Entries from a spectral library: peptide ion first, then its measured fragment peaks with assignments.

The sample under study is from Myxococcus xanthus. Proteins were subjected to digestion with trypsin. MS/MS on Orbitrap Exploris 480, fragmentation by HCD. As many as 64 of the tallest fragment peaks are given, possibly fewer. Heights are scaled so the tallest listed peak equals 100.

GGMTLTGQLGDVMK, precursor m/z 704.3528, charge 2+
254.150 2
258.110 2
266.150 3
272.106 3
278.153 14 y2
287.134 3 int(TGQ)
301.133 4
302.116 5
311.171 8
314.153 4
316.190 2
319.143 5 a4
329.128 26 b4-H2O
329.179 3
347.138 25 b4
366.214 4
377.222 9 y3
384.225 6
397.189 7
412.219 4
414.217 12
415.204 7
416.202 2
430.171 4
432.228 8 a5
440.747 4
442.211 17 b5-H2O
460.223 6 b5
485.267 3
492.251 6 y4
498.237 3
505.270 13
516.253 2
525.247 3
533.276 2 a6
543.259 9 b6-H2O
549.270 21 y5
554.803 4
561.270 4 b6
572.266 4
572.804 5 y11-H2O++
638.327 3 y12-H2O++
653.343 3
662.355 18 y6
671.338 5
686.342 4
687.349 4
695.346 7 p-H2O++
752.430 3
773.390 5 y7-NH3
779.377 3
790.408 7 y7
791.423 2
830.410 2 y8-NH3
847.434 62 y8
930.470 3 y9-H2O
931.464 5 y9-NH3
948.481 100 y9
1009.535 5
1043.558 3 y10-H2O
1061.566 29 y10
1108.600 5
1162.615 15 y11
1202.708 4
Match confidence: 99%

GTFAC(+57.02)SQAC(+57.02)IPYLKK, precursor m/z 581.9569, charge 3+
261.124 12
262.119 11
265.118 15
266.161 8
275.208 19 y2
288.134 29 b3-H2O
293.114 12
322.156 7
324.708 14 y5++
329.145 19
368.120 8
374.211 10
379.144 7 int(FAC(+57.02))
382.661 10
388.289 9 y3
447.165 10 int(AC(+57.02)SQ)
481.204 25
502.304 11 int(PYLK)
571.288 8
575.286 8
589.276 67
604.328 17 y10++
605.301 7
608.305 27
630.303 13
645.339 36
648.408 100 y5
672.409 9
675.838 8
684.344 47 y11++
694.825 9
699.160 10
699.404 18
707.388 9
719.863 33 y12++
722.266 9
751.379 7
758.423 24
761.490 18 y6
764.307 17
777.396 8
786.895 8
793.397 27 y13++
802.386 10
807.365 7
811.384 8
812.388 18
821.417 14
835.366 39
835.495 7
871.506 10
875.415 27
896.591 23
921.525 24 y7
934.529 28
936.471 12
949.453 7
982.424 12
988.494 14
992.559 35 y8
994.550 8
1062.582 16
1120.620 8 y9
1207.653 18 y10
Match confidence: 99%

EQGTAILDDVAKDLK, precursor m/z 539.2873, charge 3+
258.109 11 b2
260.197 100 y2
272.176 10
284.160 11
297.120 17 b3-H2O
300.169 15
302.172 15
315.204 12
324.178 21
329.184 10
343.198 12 int(GTAI)
344.151 17
353.147 13
363.131 16
375.223 17 y3
380.157 33
381.148 11
398.168 13 b4-H2O
416.196 12
434.170 10
451.194 27
452.245 10 y8++
457.234 11
469.206 12 b5-H2O
503.318 15 y4
508.785 63 y9++
529.271 14
530.239 11
531.243 13
565.333 53 y10++
574.357 30 y5
581.272 11
599.302 13
600.844 42 y11++
625.323 13
626.303 20
643.324 40
644.317 50
651.368 12 y12++
667.378 11
673.426 14 y6
679.880 45 y13++
701.884 15
712.390 10
722.371 11
724.349 13
735.410 18
736.417 21
738.395 10
739.388 36
740.379 30
756.404 18
757.390 72
767.399 13
788.458 23 y7
852.466 15
866.464 14
870.465 29
892.502 26
903.477 75 y8
941.497 12
1016.562 77 y9
1099.575 14
1129.649 11 y10
Match confidence: 99%